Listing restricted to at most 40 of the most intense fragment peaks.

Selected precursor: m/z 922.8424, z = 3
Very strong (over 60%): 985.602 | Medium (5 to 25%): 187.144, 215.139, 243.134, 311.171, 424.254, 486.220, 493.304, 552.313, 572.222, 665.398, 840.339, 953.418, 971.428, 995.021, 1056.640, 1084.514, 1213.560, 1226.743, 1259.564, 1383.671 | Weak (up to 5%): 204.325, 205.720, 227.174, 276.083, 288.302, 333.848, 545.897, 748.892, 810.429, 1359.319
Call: TIPSEEEGQTLLELGLAPSSTLILVR
Confidence: 0.60
Matched peaks:
y9 985.60
y10 1056.64
y12 1226.74
a2 187.14
b9 971.43
b2 215.14
y9++ 493.30
LE internal 243.13
b9-H2O 953.42
PSEEE internal 572.22
LL internal 227.17

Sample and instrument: Material from Thermochaetoides thermophila was analysed. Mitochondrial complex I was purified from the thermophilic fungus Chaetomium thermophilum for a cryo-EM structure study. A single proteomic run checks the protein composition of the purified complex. Sample conditions: material: purified mitochondrial complex I. The digest was prepared with trypsin. Peptides were fragmented with HCD and the spectra were recorded on Orbitrap Fusion Lumos.